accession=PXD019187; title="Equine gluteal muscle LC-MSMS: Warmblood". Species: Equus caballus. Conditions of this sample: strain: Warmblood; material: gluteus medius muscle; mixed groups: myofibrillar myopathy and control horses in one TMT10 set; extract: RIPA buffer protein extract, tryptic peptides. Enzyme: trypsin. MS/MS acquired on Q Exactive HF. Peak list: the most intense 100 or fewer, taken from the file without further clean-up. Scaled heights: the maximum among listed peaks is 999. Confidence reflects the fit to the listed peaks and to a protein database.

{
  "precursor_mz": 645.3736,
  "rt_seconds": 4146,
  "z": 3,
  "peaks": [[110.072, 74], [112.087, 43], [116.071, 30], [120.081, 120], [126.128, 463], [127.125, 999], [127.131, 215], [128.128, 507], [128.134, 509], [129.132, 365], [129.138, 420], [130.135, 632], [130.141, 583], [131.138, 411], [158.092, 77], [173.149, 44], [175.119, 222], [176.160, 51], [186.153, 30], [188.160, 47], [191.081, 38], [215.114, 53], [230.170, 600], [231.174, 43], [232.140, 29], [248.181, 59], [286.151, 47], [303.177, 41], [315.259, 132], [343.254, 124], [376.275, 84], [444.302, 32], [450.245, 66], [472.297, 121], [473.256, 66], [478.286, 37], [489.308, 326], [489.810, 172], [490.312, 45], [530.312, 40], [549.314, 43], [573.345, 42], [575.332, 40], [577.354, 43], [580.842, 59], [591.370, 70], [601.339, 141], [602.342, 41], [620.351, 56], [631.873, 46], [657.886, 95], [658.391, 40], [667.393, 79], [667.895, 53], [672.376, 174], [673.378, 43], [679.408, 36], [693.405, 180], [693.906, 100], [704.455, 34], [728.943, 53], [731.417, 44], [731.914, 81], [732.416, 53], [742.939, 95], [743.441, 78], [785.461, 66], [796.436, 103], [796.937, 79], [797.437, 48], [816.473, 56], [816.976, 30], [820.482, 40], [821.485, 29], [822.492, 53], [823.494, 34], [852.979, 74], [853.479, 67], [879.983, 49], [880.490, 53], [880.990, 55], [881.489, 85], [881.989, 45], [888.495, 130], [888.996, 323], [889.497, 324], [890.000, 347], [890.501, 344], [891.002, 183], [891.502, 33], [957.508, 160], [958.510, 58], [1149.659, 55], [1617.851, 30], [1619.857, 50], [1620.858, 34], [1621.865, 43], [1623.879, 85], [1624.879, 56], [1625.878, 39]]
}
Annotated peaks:
- immonium R-NH3, 112.087
- immonium F, 120.081
- tag reporter, 126.128
- tag reporter, 127.125
- tag reporter, 127.131
- tag reporter, 128.128
- tag reporter, 128.134
- tag reporter, 129.132
- tag reporter, 129.138
- tag reporter, 130.135
- tag reporter, 130.141
- tag reporter, 131.138
- y1-NH3, 158.092
- y1, 175.119
- y2-NH3, 215.114
- intact tag, 230.170
- intact tag iso1, 231.174
- y2, 232.140
- y3-NH3, 286.151
- y3, 303.177
- a1, 315.259
- b1, 343.254
- a2, 444.302
- y4, 450.245
- b2, 472.297
- y7^2, 489.308
- y7^2 iso1, 489.810
- y7^2 iso2, 490.312
- internal GDK[TMT6plex], 530.312
- y5, 549.314
- a3, 573.345
- y9^2, 575.332
- b3, 601.339
- b3 iso1, 602.342
- y6, 620.351
- y10^2, 631.873
- b8^2, 657.886
- b8^2 iso1, 658.391
- y11^2, 667.393
- y11^2 iso1, 667.895
- b4, 672.376
- b4 iso1, 673.378
- b9^2, 693.405
- b9^2 iso1, 693.906
- y12^2, 731.914
- y12^2 iso1, 732.416
- b10^2, 742.939
- b10^2 iso1, 743.441
- b5, 785.461
- y13^2, 796.436
- y13^2 iso1, 796.937
- y13^2 iso2, 797.437
- b11^2, 816.473
- b11^2 iso1, 816.976
- b7, 957.508
- b7 iso1, 958.510
- y9, 1149.659
Candidates, best first: {"[TMT6plex]-IEEALGDK[TMT6plex]AVFAGR": "99%"}
Elemental formula: C81[13C]8H146N20[15N]2O25; Explained intensity: 73%; Backbone bonds with an ion: 12 of 13; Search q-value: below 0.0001; Protein: Beta-enolase (ENO3, F7C959); Protein positions: 427-440; Observed mass: 1933.099 Da; Order taken from the database: G6-D7